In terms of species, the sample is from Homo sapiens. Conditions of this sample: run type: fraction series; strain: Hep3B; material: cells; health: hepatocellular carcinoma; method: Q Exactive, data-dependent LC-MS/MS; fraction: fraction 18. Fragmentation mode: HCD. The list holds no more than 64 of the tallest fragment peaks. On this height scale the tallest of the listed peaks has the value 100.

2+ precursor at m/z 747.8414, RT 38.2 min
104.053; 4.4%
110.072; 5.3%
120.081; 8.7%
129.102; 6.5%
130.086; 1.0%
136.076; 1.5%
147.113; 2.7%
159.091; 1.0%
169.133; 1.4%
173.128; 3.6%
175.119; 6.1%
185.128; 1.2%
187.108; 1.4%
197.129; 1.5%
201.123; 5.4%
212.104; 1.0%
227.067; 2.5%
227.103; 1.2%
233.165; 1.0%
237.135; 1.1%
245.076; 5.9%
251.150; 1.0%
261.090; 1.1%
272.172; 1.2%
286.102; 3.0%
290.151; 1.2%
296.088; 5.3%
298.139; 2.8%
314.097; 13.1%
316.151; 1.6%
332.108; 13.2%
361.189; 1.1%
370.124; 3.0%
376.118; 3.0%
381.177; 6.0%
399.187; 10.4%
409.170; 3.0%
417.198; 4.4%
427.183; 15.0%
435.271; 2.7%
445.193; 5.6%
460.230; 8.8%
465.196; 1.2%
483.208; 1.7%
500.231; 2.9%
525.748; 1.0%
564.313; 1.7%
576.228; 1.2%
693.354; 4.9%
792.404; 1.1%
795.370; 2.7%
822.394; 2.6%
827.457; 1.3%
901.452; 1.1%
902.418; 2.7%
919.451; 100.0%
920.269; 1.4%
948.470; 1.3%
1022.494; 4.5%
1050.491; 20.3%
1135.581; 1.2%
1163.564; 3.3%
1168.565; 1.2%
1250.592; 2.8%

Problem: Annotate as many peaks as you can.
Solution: 175.119 [y1], 435.271 [y3], 564.313 [y4], 693.354 [y5], 822.394 [y6], 919.451 [y7], 460.230 [y7++], 1050.491 [y8], 525.748 [y8++], 1163.564 [y9], 245.076 [b2], 332.108 [b3], 445.193 [b4], 576.228 [b5], 902.418 [y7-NH3], 227.067 [b2-H2O], 314.097 [b3-H2O], 427.183 [b4-H2O], 417.198 [a4], 173.128 [int(SL-CO)], 201.123 [int(SL)], 227.103 [int(PE)], 298.139 [int(DSL-H2O)], 316.151 [int(DSL)], 104.053 [immonium M], 120.081 [immonium F]

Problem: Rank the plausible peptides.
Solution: EDSLMPEEEFLR
Match confidence: confident
Close rivals: n/a

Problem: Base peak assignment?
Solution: What appears at m/z 919.451 is y7, namely the last 7 residues (PEEEFLR), charge 1+.

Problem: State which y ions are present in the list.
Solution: y1, y3, y4, y5, y6, y7, y8 and y9.

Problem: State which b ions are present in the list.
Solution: b2, b3, b4 and b5.